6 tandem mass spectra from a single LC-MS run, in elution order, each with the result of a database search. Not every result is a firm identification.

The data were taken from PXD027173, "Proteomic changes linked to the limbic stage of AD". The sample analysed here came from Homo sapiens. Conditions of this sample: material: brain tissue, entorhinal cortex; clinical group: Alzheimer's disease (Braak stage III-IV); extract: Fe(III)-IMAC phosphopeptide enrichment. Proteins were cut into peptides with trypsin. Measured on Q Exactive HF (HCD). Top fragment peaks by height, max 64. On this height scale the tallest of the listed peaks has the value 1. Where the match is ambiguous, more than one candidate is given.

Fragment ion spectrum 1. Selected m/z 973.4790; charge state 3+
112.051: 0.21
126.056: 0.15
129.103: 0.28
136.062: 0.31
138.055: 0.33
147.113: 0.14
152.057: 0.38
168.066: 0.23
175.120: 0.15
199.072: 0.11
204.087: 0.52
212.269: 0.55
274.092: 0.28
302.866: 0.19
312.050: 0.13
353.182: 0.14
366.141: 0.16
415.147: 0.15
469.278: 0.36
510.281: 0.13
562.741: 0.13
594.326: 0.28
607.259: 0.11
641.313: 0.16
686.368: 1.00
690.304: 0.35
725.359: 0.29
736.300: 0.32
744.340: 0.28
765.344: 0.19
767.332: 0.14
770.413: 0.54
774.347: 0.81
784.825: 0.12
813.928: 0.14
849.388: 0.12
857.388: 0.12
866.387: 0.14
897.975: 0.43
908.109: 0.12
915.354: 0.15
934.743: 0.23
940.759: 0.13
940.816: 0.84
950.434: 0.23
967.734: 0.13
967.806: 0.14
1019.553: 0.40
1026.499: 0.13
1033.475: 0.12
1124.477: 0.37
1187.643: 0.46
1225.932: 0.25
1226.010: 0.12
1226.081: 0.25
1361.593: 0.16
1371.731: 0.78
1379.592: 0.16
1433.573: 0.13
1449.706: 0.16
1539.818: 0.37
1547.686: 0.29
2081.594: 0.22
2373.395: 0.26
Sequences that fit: {"RAS[Phospho]NEKESAAPASPAPSPAPSPTPAPPQK": "about even", "RASNEKES[Phospho]AAPASPAPSPAPSPTPAPPQK": "about even"}
Fragment ions (top candidate): y1 147.11; y4 469.28; y10 1019.55; y10++ 510.28; y12 1187.64; y12++ 594.33; y14 1371.73; y14++ 686.37; y16 1539.82; y16++ 770.41; y17++ 813.93; y19++ 897.98; b10 1124.48; b10++ 562.74; b13 1379.59; b13++ 690.30; b15 1547.69; b15++ 774.35; b17++ 866.39; b19++ 950.43; y1-H2O 129.10; b10-H3PO4 1026.50; b13-H2O 1361.59; b13-H3PO4++ 641.31; b15-H3PO4 1449.71; b15-H3PO4++ 725.36; b15-H2O++ 765.34; b17-H2O++ 857.39; b21-H2O++ 1033.48; p-H3PO4+++ 940.82; p-NH3+++ 967.81; int(PASP) 353.18

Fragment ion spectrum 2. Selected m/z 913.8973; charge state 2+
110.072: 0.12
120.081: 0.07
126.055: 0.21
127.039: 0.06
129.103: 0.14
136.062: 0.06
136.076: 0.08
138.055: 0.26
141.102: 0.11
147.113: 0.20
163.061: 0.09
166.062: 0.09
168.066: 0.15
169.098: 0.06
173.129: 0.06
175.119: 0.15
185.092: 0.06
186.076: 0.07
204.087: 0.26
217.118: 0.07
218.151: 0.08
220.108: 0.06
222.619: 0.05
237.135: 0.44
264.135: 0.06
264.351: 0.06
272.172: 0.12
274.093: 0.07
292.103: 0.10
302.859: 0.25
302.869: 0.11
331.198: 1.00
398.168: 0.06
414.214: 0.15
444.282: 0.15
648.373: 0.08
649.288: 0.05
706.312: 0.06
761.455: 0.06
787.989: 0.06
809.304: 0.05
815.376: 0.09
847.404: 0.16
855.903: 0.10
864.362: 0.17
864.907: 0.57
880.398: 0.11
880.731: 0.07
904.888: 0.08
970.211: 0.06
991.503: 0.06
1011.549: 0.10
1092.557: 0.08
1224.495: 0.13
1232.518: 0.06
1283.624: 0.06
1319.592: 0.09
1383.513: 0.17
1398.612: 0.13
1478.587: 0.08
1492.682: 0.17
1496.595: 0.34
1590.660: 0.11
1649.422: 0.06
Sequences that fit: {"VHSDS[Phospho]ETDDIGFIPSK": "about even", "VHS[Phospho]DSETDDIGFIPSK": "less likely"}
Fragment ions (top candidate): y1 147.11; y3 331.20; y4 444.28; y6 648.37; y7 761.46; y9 991.50; y10 1092.56; y14 1590.66; y15++ 864.36; b2 237.14; b12 1383.51; b13 1496.60; y1-H2O 129.10; y2-NH3 217.12; y14-H3PO4 1492.68; y15-H3PO4++ 815.38; b13-H3PO4 1398.61; b13-H2O 1478.59; p-H3PO4++ 864.91; p-H2O++ 904.89; int(PS) 185.09; Imm-H 110.07; Imm-F 120.08

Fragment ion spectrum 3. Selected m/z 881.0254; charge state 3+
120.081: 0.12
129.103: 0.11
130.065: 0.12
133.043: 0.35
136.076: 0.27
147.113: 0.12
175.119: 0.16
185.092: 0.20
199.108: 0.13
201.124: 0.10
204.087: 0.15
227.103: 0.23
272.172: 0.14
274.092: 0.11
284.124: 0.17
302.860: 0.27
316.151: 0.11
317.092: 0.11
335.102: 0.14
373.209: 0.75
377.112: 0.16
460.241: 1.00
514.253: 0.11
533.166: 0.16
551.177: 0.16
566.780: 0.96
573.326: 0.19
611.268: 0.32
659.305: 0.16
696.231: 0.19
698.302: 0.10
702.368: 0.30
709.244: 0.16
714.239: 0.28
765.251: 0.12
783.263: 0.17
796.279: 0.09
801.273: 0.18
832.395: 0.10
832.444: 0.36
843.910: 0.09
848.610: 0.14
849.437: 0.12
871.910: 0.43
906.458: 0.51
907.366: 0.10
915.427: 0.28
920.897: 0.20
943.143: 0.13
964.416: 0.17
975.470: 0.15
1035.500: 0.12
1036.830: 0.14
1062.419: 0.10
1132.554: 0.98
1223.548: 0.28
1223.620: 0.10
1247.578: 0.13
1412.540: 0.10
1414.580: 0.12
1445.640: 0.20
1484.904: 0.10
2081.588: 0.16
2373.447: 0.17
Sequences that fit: {"SSC[Carbamidomethyl]SEYSPSIES[Phospho]DPEGFEISPEK": "almost certain"}
Monoisotopic mass: 2640.0462 Da
Explained intensity: 70%
Residues whose order the peaks leave open: S1-C3, S4-E5, P8-E11, P21-E22
Fragment ions: y1 147.11; y3 373.21; y4 460.24; y5 573.33; y6 702.37; y7 849.44; y8 906.46; y9 1035.50; y10 1132.55; y10++ 566.78; y11 1247.58; y12 1414.58; y16++ 920.90; y17++ 964.42; b3 335.10; b5 551.18; b6 714.24; b7 801.27; y1-H2O 129.10; y13-H3PO4 1445.64; y16-H3PO4++ 871.91; y17-H3PO4++ 915.43; b3-H2O 317.09; b5-H2O 533.17; b6-H2O 696.23; b7-H2O 783.26; int(SP) 185.09; int(PE-CO) 199.11; int(SI) 201.12; int(PE) 227.10; int(PEG) 284.12; int(C[Carbamidomethyl]SE) 377.11; int(PSIES[Phospho]D) 709.24; Imm-F 120.08; Imm-C(cam) 133.04; Imm-Y 136.08

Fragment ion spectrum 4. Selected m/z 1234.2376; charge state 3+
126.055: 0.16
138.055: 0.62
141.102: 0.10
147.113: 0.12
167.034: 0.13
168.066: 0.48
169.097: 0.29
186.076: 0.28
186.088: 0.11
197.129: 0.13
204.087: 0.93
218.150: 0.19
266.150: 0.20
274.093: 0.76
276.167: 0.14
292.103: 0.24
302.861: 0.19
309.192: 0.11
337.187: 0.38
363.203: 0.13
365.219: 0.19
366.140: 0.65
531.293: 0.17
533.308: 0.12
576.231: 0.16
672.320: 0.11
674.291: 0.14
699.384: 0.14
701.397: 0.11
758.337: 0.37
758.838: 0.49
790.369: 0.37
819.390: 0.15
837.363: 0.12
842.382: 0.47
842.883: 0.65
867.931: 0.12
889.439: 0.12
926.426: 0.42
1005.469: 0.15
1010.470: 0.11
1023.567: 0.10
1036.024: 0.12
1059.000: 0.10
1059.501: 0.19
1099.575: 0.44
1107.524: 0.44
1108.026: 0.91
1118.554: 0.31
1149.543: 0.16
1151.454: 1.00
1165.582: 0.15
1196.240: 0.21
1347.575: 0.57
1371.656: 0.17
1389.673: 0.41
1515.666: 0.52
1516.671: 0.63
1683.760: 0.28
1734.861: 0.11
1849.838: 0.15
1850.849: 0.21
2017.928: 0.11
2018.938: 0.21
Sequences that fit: {"KAEDLDFWLS[Phospho]TTPPPAPAPAPAPVPSTDEC[Carbamidomethyl]EDAK": "about even", "KAEDLDFWLSTT[Phospho]PPPAPAPAPAPVPSTDEC[Carbamidomethyl]EDAK": "less likely", "KAEDLDFWLST[Phospho]TPPPAPAPAPAPVPSTDEC[Carbamidomethyl]EDAK": "less likely"}
Fragment ions (top candidate): y1 147.11; y2 218.15; y10 1151.45; y10++ 576.23; y12 1347.58; y12++ 674.29; y14 1515.67; y14++ 758.34; y16 1683.76; y16++ 842.38; y18++ 926.43; y20++ 1010.47; y21++ 1059.00; y22++ 1107.52; b6 672.32; b7 819.39; b8 1005.47; b9 1118.55; b16 1849.84; b18 2017.93; y23-NH3++ 1149.54; b12-H3PO4 1389.67; p++ 1850.85; int(PPA) 266.15; int(PAPA) 337.19; int(PPPA) 363.20; int(PAPV) 365.22; int(PPPAPA) 531.29; int(PAPAPV) 533.31; y14++ iso1 758.84; y16++ iso1 842.88; y21++ iso1 1059.50; y22++ iso1 1108.03; y14 iso1 1516.67; b18 iso1 2018.94

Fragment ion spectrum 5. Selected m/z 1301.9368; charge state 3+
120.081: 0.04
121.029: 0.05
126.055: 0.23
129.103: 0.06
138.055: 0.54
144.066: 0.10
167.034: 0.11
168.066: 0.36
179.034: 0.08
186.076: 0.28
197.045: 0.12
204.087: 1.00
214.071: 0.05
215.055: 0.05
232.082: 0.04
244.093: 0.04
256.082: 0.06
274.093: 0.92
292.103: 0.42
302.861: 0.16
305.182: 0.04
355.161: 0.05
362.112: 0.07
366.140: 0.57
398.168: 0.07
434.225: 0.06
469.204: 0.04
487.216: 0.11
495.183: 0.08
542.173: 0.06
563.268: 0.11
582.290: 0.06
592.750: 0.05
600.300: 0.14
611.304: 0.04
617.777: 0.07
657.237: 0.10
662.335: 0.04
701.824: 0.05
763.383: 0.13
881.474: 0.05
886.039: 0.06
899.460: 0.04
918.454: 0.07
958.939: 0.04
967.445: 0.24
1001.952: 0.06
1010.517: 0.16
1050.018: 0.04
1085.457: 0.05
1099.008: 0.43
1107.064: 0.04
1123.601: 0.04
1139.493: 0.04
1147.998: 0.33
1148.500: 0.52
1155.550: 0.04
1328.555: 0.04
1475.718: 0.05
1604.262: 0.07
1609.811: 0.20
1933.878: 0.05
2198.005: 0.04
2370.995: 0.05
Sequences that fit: {"DQTAALPLAAEETANLPPS[Phospho]PPPS[Phospho]PASEQTVTVEEASK": "about even", "DQTAALPLAAEETANLPPS[Phospho]PPPSPASEQT[Phospho]VTVEEASK": "less likely", "DQTAALPLAAEETANLPPS[Phospho]PPPSPAS[Phospho]EQTVTVEEASK": "less likely"}
Fragment ions (top candidate): y3 305.18; y4 434.23; y5 563.27; y6 662.34; y7 763.38; y14 1475.72; y18 1933.88; y18++ 967.45; y21++ 1148.00; b2 244.09; b5 487.22; b6 600.30; b9 881.47; b16 1609.81; y1-H2O 129.10; y18-H3PO4++ 918.45; y18-NH3++ 958.94; y19-H3PO4++ 1001.95; y21-H3PO4++ 1099.01; y21-NH3++ 1139.49; y22-H3PO4++ 1155.55; b4-H2O 398.17; b5-H2O 469.20; b6-H2O 582.29; int(PPS[Phospho]) 362.11; int(PLAAEE) 611.30; y21++ iso1 1148.50

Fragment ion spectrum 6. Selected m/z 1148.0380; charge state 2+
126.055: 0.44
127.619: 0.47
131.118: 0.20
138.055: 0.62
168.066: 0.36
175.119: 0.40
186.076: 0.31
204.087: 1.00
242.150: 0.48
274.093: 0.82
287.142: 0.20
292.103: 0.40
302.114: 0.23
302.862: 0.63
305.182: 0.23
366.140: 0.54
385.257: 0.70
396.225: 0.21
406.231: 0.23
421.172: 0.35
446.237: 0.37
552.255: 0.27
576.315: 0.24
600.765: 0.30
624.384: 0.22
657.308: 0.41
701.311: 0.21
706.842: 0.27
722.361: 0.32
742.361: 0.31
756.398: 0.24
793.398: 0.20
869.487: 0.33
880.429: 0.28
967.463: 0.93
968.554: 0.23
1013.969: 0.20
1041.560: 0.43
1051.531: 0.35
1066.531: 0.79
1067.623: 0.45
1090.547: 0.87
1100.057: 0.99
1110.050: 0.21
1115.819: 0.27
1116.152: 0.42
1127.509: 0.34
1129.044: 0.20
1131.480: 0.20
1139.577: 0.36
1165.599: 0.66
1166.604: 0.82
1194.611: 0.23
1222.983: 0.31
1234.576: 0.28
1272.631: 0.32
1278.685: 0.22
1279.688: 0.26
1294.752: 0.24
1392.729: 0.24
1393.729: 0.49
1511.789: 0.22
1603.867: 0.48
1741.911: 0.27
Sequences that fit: {"SYSTSS[Phospho]PINIVVSSAGLS[Phospho]PIR": "about even", "SYSTS[Phospho]SPINIVVSSAGLS[Phospho]PIR": "less likely", "S[Phospho]YSTSSPINIVVSSAGLS[Phospho]PIR": "less likely", "SYS[Phospho]TSSPINIVVSSAGLS[Phospho]PIR": "less likely"}
Fragment ions (top candidate): y1 175.12; y3 385.26; y4 552.26; y6 722.36; y7 793.40; y8 880.43; y9 967.46; y10 1066.53; y11 1165.60; y12 1278.69; y13 1392.73; y6-H3PO4 624.38; y9-H3PO4 869.49; y10-H3PO4 968.55; y11-H3PO4 1067.62; y13-H3PO4 1294.75; b4-H2O 421.17; int(AGL) 242.15; y11 iso1 1166.60; y12 iso1 1279.69